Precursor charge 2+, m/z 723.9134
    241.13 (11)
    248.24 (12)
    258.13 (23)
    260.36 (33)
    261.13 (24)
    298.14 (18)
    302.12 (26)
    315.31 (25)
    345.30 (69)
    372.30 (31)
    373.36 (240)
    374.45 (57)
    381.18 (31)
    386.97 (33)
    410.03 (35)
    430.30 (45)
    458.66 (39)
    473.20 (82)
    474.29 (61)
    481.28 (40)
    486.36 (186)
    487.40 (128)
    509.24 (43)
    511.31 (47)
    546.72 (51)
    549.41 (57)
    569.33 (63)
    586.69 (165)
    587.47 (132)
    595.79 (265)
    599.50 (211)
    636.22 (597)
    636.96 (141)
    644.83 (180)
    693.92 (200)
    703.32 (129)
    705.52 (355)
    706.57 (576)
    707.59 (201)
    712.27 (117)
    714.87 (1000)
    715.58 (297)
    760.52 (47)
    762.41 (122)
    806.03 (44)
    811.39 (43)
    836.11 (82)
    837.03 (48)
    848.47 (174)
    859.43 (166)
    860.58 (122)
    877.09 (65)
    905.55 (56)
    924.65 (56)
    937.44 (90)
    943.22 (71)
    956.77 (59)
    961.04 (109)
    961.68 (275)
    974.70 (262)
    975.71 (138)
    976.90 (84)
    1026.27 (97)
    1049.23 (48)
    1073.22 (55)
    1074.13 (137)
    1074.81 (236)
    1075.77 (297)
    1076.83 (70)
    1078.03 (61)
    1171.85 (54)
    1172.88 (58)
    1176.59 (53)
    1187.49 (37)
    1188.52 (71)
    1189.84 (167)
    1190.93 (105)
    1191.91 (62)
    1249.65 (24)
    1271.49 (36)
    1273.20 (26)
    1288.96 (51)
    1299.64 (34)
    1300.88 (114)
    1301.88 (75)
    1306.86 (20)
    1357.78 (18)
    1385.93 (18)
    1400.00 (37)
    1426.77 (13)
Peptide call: [+43.0058]-DVNTDFLLILLK
Conf.: 0.80
Lower-ranked matches: none of these (prob. 0.20)
Marked peaks: 260.36 -> y2 | 373.36 -> y3 | 486.36 -> y4 | 599.50 -> y5 | 859.43 -> y7 | 974.70 -> y8 | 1075.77 -> y9 | 1189.84 -> y10 | 595.79 -> y10++ | 1288.96 -> y11 | 644.83 -> y11++ | 258.13 -> b2 | 372.30 -> b3 | 473.20 -> b4 | 848.47 -> b7 | 961.68 -> b8 | 1074.81 -> b9 | 1300.88 -> b11 | 956.77 -> y8-H2O | 1171.85 -> y10-H2O | 1172.88 -> y10-NH3 | 636.22 -> y11-H2O++ | 714.87 -> p-H2O++ | 374.45 -> y3 iso1 | 975.71 -> y8 iso1 | 1076.83 -> y9 iso1 | 1190.93 -> y10 iso1 | 1301.88 -> b11 iso1

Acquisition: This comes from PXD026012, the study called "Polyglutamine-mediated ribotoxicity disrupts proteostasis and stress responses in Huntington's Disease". The study's record names Homo sapiens and Mus musculus. enzyme=trypsin. Fragment m/z values are accurate only to about 0.5.